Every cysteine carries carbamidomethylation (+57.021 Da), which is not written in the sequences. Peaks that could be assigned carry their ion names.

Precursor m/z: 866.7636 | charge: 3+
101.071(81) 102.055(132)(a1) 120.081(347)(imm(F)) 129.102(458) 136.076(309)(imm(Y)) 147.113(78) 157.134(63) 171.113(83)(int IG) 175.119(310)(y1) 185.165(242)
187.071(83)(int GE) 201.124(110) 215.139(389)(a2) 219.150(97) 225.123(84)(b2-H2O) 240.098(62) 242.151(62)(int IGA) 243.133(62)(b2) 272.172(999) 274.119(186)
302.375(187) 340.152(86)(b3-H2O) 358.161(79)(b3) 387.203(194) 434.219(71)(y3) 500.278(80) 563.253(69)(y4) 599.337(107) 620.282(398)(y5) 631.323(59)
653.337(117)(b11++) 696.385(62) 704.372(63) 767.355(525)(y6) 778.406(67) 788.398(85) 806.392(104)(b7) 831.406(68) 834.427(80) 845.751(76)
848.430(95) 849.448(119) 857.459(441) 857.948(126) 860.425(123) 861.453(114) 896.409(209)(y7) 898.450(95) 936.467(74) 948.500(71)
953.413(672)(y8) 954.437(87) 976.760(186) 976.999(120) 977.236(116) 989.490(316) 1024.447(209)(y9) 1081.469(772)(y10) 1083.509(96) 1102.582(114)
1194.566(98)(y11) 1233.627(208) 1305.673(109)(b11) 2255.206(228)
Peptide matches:
  EIDVSYVKIEEVIGAGEFGEVCR: high, 99%
PTMs: only the fixed ones
Chemical formula: C114H180N28O39S
Precursor mass error: +0.3 ppm
Observed mass: 2597.269 Da
Order not shown by the fragments: E1-I2, V4-V7, K8-E11, V21-C22

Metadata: Sample species: Homo sapiens. Recorded for this sample: material: cultured breast cancer cells. The peptides result from digestion with trypsin. Note that fragmentation was by HCD.